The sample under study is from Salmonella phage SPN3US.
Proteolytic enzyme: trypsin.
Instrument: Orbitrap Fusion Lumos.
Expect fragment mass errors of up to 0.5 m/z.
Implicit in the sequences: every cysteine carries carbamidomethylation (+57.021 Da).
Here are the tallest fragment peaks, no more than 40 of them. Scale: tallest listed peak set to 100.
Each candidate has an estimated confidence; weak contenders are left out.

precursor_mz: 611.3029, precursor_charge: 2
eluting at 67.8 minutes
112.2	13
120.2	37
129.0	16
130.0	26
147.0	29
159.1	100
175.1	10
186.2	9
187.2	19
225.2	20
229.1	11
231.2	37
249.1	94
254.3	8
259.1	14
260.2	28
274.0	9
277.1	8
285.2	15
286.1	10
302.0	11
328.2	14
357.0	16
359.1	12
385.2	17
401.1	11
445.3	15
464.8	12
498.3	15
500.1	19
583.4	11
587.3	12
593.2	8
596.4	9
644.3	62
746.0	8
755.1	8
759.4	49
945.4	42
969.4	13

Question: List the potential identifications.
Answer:
1. EFWDGPMVIK [confident]

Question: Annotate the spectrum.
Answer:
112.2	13 [?]
120.2	37 [imm(F)]
129.0	16 [y1-H2O]
130.0	26 [y1-NH3]
147.0	29 [y1]
159.1	100 [imm(W)]
175.1	10 [?]
186.2	9 [?]
187.2	19 [?]
225.2	20 [?]
229.1	11 [?]
231.2	37 [?]
249.1	94 [a2]
254.3	8 [?]
259.1	14 [b2-H2O]
260.2	28 [y2]
274.0	9 [?]
277.1	8 [b2]
285.2	15 [?]
286.1	10 [?]
302.0	11 [?]
328.2	14 [?]
357.0	16 [?]
359.1	12 [y3]
385.2	17 [?]
401.1	11 [?]
445.3	15 [b3-H2O]
464.8	12 [?]
498.3	15 [?]
500.1	19 [?]
583.4	11 [?]
587.3	12 [y5]
593.2	8 [?]
596.4	9 [?]
644.3	62 [y6]
746.0	8 [?]
755.1	8 [?]
759.4	49 [y7]
945.4	42 [y8]
969.4	13 [?]

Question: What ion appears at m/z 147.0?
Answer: You are looking at y1 at m/z 147.0, which corresponds to the last residue (K), charge 1+.

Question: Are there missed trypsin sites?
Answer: Zero.

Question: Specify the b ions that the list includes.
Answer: b2.